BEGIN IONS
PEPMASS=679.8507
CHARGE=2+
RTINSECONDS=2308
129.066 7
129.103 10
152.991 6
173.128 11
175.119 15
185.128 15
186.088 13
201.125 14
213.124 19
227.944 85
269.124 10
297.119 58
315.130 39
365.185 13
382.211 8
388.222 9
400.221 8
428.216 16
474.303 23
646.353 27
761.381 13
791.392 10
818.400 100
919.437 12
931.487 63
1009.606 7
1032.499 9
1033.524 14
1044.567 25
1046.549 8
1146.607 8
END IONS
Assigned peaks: 175.119: y1 +R | 474.303: y4 +VSI | 646.353: y6 +GD | 761.381: y7 +D | 818.400: y8 +G | 931.487: y9 +L | 1044.567: y10 +L | 315.130: b3 +EGQ | 428.216: b4 +L | 297.119: b3-H2O | 400.221: a4 | 173.128: SI-CO internal | 186.088: GQ internal | 201.125: SI internal
Peptide call: EGQLLGDGDVSIR 99%
PTMs: none; Elemental formula: C56H95N17O22; Precursor error: +2.3 ppm; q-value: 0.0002; Measured neutral mass: 1357.687 Da

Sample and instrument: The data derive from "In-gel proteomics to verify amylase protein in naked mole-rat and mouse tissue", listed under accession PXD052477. Organisms in this study: Mus musculus and Heterocephalus glaber. Proteolytic enzyme: trypsin. Precursors were fragmented using HCD; instrument: Orbitrap Exploris 480.